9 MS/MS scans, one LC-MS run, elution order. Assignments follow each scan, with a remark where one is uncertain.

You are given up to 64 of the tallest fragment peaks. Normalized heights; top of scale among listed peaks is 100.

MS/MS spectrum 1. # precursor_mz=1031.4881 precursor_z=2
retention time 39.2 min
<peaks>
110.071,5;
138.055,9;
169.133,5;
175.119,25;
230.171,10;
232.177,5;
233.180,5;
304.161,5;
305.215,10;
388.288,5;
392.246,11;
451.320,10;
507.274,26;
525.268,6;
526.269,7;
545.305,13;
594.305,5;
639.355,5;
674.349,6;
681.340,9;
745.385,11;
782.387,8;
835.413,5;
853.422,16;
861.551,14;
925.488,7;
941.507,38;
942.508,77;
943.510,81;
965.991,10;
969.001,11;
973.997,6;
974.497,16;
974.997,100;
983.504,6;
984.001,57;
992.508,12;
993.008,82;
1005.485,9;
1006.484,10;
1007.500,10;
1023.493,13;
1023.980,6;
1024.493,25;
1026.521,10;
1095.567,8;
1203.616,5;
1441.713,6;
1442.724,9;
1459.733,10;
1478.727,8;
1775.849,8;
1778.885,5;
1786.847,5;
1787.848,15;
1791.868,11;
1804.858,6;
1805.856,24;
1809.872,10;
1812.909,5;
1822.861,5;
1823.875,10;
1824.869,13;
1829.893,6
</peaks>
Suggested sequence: (+304.21)-SDSSTAST(+79.97)PVAEQIER
How sure: 0.75
Other contenders: (+304.21)-SDSSTAS(+79.97)TPVAEQIER 0.25
Protein's organism: Homo sapiens
Precursor neutral mass: 2060.962 Da
Identified fragments (first sequence): 175.119 (y1 +R); 304.161 (y2 +E); 545.305 (y4 +QI); 674.349 (y5 +E); 745.385 (y6 +A); 941.507 (y8 +PV); 392.246 (b1 +(+304.21)-S); 507.274 (b2 +D); 594.305 (b3 +S); 681.340 (b4 +S); 782.387 (b5 +T); 853.422 (b6 +A); 835.413 (b6-H2O); 1023.493 (b8-H3PO4); 305.215 (cleaved tag)

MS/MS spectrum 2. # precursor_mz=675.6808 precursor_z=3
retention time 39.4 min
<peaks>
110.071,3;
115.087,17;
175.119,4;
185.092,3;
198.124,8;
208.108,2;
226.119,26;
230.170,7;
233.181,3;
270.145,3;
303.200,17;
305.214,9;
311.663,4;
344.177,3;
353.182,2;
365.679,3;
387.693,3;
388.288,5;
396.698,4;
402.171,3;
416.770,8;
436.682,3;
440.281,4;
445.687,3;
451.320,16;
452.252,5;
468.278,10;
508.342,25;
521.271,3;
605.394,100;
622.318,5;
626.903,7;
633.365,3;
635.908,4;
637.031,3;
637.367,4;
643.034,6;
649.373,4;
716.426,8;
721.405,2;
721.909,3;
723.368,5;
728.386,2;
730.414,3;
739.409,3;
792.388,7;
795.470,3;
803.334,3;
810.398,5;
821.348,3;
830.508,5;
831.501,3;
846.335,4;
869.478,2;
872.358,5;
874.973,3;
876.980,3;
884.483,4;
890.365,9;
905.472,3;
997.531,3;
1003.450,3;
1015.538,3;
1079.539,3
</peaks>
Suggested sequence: (+304.21)-M(+15.99)S(+79.97)TTSISSPQPGK(+304.21)
How sure: 0.80
Other contenders: (+304.21)-M(+15.99)ST(+79.97)TSISSPQPGK(+304.21) 0.20
Protein's organism: Homo sapiens
Precursor neutral mass: 2024.021 Da
Identified fragments (first sequence): 451.320 (y1 +K(+304.21)); 508.342 (y2 +G); 605.394 (y3 +P); 303.200 (y3^2); 830.508 (y5 +PQ); 452.252 (b1 +(+304.21)-M(+15.99)); 821.348 (b4 +S(+79.97)TT); 716.426 (y4-NH3); 521.271 (b2-H3PO4); 622.318 (b3-H3PO4); 723.368 (b4-H3PO4); 803.334 (b4-H2O); 810.398 (b5-H3PO4); 890.365 (b5-H2O); 1003.450 (b6-H2O); 185.092 (internal SP); 198.124 (internal PQ-CO); 226.119 (internal PQ); 305.214 (cleaved tag)

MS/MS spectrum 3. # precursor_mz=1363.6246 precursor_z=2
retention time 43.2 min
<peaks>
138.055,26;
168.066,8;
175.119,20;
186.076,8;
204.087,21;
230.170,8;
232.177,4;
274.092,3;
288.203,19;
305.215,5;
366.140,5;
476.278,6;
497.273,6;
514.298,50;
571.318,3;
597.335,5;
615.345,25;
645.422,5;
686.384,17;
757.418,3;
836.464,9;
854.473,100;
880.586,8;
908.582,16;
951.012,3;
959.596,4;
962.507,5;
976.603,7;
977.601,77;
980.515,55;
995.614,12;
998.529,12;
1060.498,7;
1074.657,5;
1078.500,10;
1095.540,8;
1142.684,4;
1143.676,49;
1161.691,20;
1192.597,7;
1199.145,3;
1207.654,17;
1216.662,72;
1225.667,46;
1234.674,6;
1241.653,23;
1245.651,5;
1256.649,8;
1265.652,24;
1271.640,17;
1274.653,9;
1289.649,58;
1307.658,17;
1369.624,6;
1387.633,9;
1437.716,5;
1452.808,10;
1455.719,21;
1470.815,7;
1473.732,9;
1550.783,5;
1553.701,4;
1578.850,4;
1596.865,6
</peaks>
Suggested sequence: (+304.21)-GNK(+304.21)S(+79.97)PS(+79.97)PPDGS(+79.97)PAATPEIR
How sure: 0.98
Modified residues: a TMTpro tag on the N-terminus, a TMTpro tag on K3, phosphorylation on S4, phosphorylation on S6 and phosphorylation on S11
Calculated monoisotopic mass: 2725.2412 Da
Protein's organism: Homo sapiens
Precursor neutral mass: 2725.235 Da
Identified fragments: 175.119 (y1 +R); 288.203 (y2 +I); 514.298 (y4 +PE); 615.345 (y5 +T); 686.384 (y6 +A); 757.418 (y7 +A); 854.473 (y8 +P); 1078.500 (y10 +GS(+79.97)); 1387.633 (y13 +PPD); 476.278 (b2 +(+304.21)-GN); 908.582 (b3 +K(+304.21)); 497.273 (y4-NH3); 597.335 (y5-H2O); 836.464 (y8-H2O); 980.515 (y10-H3PO4); 1095.540 (y11-H3PO4); 1192.597 (y12-H3PO4); 1289.649 (y13-H3PO4); 1369.624 (y13-H2O); 1553.701 (y15-H3PO4); 977.601 (b4-H3PO4); 1074.657 (b5-H3PO4); 1241.653 (b6-H3PO4); 1550.783 (b9-H3PO4); 880.586 (a3); 305.215 (cleaved tag)

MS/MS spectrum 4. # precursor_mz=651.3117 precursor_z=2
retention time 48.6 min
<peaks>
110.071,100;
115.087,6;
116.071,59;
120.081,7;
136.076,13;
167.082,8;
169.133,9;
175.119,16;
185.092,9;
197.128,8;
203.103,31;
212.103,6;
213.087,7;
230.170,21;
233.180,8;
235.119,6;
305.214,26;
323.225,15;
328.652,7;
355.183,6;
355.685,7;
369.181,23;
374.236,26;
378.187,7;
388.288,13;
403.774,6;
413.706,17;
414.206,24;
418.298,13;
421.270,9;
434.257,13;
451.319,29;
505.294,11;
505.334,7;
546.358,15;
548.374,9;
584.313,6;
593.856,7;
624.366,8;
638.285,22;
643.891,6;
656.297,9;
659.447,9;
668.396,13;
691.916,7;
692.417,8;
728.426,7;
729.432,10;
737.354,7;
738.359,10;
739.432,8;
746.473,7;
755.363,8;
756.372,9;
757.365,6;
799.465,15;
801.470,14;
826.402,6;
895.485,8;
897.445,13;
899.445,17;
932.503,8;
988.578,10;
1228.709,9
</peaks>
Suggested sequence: (+304.21)-S(+79.97)PSVAAMASP
How sure: 0.99
Modified residues: a TMTpro tag on the N-terminus and phosphorylation on S1
Calculated monoisotopic mass: 1300.6059 Da
Protein's organism: Homo sapiens
Precursor neutral mass: 1300.609 Da
Identified fragments: 116.071 (y1 +P); 203.103 (y2 +S); 656.297 (b3 +(+304.21)-S(+79.97)PS); 755.363 (b4 +V); 826.402 (b5 +A); 897.445 (b6 +A); 185.092 (y2-H2O); 638.285 (b3-H2O); 737.354 (b4-H2O); 728.426 (b5-H3PO4); 799.465 (b6-H3PO4); 305.214 (cleaved tag)

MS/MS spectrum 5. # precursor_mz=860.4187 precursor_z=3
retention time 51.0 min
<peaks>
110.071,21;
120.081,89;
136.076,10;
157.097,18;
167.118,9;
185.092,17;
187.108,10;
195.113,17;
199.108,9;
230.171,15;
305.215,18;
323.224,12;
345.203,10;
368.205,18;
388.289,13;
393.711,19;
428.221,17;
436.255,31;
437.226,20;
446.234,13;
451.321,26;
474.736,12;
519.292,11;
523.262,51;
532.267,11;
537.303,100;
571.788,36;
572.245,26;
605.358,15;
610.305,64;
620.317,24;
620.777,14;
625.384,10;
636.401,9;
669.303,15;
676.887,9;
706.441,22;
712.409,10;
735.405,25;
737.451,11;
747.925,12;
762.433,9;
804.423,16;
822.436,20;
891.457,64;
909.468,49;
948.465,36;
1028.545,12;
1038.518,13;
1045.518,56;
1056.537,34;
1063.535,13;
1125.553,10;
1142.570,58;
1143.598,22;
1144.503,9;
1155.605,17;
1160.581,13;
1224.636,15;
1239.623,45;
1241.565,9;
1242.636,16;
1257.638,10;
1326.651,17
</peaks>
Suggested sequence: (+304.21)-MTPTSSFVSPPPPTAS(+79.97)PHSNR
How sure: 0.90
Other contenders: (+304.21)-MTPTSSFVSPPPPT(+79.97)ASPHSNR 0.05
Modified residues: a TMTpro tag on the N-terminus and phosphorylation on S16
Calculated monoisotopic mass: 2578.2212 Da
Protein's organism: Homo sapiens
Precursor neutral mass: 2578.234 Da
Identified fragments (first sequence): 610.305 (y5); 620.777 (y11^2); 669.303 (y12^2 +P); 436.255 (b1 +(+304.21)-M); 537.303 (b2 +T); 735.405 (b4 +PT); 822.436 (b5 +S); 909.468 (b6 +S); 1056.537 (b7 +F); 1155.605 (b8 +V); 1242.636 (b9 +S); 948.465 (y9-H3PO4); 474.736 (y9-H3PO4^2); 1045.518 (y10-H3PO4); 523.262 (y10-H3PO4^2); 1142.570 (y11-H3PO4); 571.788 (y11-H3PO4^2); 1239.623 (y12-H3PO4); 620.317 (y12-H3PO4^2); 1326.651 (y13-H3PO4); 519.292 (b2-H2O); 804.423 (b5-H2O); 891.457 (b6-H2O); 1038.518 (b7-H2O); 1224.636 (b9-H2O); 1028.545 (a7); 157.097 (internal SP-CO); 167.118 (internal PP-CO); 185.092 (internal SP); 187.108 (internal VS); 195.113 (internal PP); 199.108 (internal TP); 110.071 (H immonium); 120.081 (F immonium); 305.215 (cleaved tag)

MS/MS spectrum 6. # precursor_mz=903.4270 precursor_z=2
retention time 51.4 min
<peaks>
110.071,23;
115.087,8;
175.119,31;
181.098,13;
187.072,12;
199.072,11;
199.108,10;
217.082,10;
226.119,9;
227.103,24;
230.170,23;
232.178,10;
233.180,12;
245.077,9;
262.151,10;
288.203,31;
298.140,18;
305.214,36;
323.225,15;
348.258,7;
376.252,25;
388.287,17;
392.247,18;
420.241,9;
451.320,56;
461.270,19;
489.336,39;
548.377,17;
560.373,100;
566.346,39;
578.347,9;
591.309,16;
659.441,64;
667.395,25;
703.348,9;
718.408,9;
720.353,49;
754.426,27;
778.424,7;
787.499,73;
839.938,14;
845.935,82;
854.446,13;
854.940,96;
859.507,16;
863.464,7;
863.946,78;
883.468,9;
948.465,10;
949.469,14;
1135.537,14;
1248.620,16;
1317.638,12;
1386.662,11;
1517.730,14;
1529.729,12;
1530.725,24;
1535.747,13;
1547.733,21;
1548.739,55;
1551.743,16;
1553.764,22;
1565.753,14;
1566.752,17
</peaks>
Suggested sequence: (+304.21)-SS(+79.97)LGEIDESSELR
How sure: 0.85
Modified residues: a TMTpro tag on the N-terminus and phosphorylation on S2
Calculated monoisotopic mass: 1804.8416 Da
Protein's organism: Homo sapiens
Precursor neutral mass: 1804.839 Da
Identified fragments: 175.119 (y1 +R); 288.203 (y2 +L); 591.309 (y5 +SSE); 720.353 (y6 +E); 948.465 (y8 +ID); 392.247 (b1 +(+304.21)-S); 461.270 (b2-H3PO4); 854.446 (parent-H3PO4^2); 305.214 (cleaved tag)

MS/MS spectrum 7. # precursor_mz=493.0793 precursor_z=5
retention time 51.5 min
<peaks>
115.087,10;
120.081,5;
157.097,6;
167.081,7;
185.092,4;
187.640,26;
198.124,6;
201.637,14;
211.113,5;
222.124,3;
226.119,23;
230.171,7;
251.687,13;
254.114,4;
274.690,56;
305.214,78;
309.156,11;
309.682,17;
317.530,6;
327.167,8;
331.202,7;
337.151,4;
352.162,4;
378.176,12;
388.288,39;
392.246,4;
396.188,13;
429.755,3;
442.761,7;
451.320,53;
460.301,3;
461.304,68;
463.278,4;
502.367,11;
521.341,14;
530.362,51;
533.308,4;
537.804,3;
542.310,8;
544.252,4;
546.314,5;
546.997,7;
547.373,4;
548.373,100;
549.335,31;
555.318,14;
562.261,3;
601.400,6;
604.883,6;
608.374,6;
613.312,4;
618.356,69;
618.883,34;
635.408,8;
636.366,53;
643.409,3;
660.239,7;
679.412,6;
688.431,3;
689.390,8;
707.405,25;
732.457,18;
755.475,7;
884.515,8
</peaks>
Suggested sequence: (+304.21)-PFSAPK(+304.21)PQTS(+79.97)PSPK(+304.21)
How sure: 0.80
Other contenders: (+304.21)-PFSAPK(+304.21)PQT(+79.97)SPSPK(+304.21) 0.20
Protein's organism: Homo sapiens
Precursor neutral mass: 2460.360 Da
Identified fragments (first sequence): 451.320 (y1 +K(+304.21)); 548.373 (y2 +P); 274.690 (y2^2); 635.408 (y3 +S); 732.457 (y4 +P); 613.312 (y8^2); 549.335 (b2 +(+304.21)-PF); 636.366 (b3 +S); 707.405 (b4 +A); 618.883 (b6^2 +PK(+304.21)); 530.362 (y2-H2O); 618.356 (b3-H2O); 689.390 (b4-H2O); 521.341 (a2); 608.374 (a3); 679.412 (a4); 157.097 (internal PS-CO); 167.081 (internal PS-H2O); 185.092 (internal PS); 198.124 (internal PQ-CO); 226.119 (internal PQ); 309.156 (internal PQT-H2O); 327.167 (internal PQT); 601.400 (internal APK(+304.21)); 688.431 (internal SAPK(+304.21)); 755.475 (internal PK(+304.21)PQ); 120.081 (F immonium); 305.214 (cleaved tag)

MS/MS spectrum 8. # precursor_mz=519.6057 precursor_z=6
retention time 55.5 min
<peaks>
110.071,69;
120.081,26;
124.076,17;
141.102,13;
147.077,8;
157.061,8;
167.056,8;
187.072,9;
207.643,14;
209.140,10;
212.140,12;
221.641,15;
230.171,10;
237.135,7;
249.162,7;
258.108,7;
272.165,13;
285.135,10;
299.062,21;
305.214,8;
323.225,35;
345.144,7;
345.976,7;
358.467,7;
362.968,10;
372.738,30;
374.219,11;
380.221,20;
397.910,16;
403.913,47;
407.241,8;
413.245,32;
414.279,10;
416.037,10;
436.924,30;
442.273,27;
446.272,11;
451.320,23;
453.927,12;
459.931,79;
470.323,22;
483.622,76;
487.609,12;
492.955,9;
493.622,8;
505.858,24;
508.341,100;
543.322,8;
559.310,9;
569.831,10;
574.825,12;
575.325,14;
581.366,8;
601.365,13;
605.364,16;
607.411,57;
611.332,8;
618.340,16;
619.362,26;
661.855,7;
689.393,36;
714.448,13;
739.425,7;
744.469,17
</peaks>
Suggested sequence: (+304.21)-DLRHTFSGVASVESSSGEAFHVGK(+304.21)
How sure: 0.80
Precursor neutral mass: 3111.591 Da
Identified fragments: 451.320 (y1 +K(+304.21)); 508.341 (y2 +G); 607.411 (y3 +V); 744.469 (y4 +H); 372.738 (y4^2); 446.272 (y5^2 +F); 574.825 (y8^2 +GEA); 618.340 (y9^2 +S); 661.855 (y10^2 +S); 258.108 (internal GEA); 345.144 (internal SGEA); 110.071 (H immonium); 120.081 (F immonium); 305.214 (cleaved tag); 575.325 (y8^2 M+1)

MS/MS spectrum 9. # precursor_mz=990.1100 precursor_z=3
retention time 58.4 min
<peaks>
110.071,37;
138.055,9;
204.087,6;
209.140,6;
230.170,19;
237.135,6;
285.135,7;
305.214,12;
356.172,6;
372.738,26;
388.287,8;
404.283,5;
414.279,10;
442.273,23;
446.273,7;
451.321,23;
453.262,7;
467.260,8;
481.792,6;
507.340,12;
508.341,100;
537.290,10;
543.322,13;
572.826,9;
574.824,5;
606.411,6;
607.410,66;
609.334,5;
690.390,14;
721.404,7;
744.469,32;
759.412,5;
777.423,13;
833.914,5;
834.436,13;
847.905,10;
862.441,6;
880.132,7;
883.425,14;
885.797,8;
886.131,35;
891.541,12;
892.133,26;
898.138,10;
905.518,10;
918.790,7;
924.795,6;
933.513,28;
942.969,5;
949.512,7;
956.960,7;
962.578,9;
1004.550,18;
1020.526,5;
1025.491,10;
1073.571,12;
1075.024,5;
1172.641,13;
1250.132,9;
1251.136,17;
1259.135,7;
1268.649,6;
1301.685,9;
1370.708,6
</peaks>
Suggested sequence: (+304.21)-HTFSGVAS(+79.97)VESS(+79.97)S(+79.97)GEAFHVGK(+304.21)
How sure: 0.55
Other contenders: (+304.21)-HTFSGVAS(+79.97)VES(+79.97)SS(+79.97)GEAFHVGK(+304.21) 0.30; (+304.21)-HTFSGVAS(+79.97)VES(+79.97)S(+79.97)SGEAFHVGK(+304.21) 0.05
Protein's organism: Bos taurus
Precursor neutral mass: 2967.308 Da
Identified fragments (first sequence): 451.321 (y1 +K(+304.21)); 508.341 (y2 +G); 607.410 (y3 +V); 744.469 (y4 +H); 372.738 (y4^2); 891.541 (y5 +F); 446.273 (y5^2); 962.578 (y6 +A); 481.792 (y6^2); 574.824 (y8^2 +GE); 442.273 (b1 +(+304.21)-H); 543.322 (b2 +T); 690.390 (b3 +F); 777.423 (b4 +S); 933.513 (b6 +GV); 467.260 (b6^2); 1004.550 (b7 +A); 609.334 (y9-H3PO4^2); 759.412 (b4-H2O); 1073.571 (b8-H3PO4); 537.290 (b8-H3PO4^2); 1172.641 (b9-H3PO4); 1301.685 (b10-H3PO4); 414.279 (a1); 905.518 (a6); 209.140 (internal HV-CO); 237.135 (internal HV); 285.135 (internal FH); 356.172 (internal AFH); 110.071 (H immonium); 305.214 (cleaved tag)

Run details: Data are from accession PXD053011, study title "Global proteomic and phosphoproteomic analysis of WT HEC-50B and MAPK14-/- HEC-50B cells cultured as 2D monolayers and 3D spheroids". Organism of origin: Homo sapiens. Experimental condition: strain: HEC-50B; material: cells; time: 12 days culture; extract: phosphopeptides (Fe-NTA enrichment); mixed conditions: wild type and MAPK14 knockout, 2D monolayer and 3D spheroid; fraction: 2. The sample was digested using trypsin. Instrument and fragmentation method: Orbitrap Exploris 480, HCD.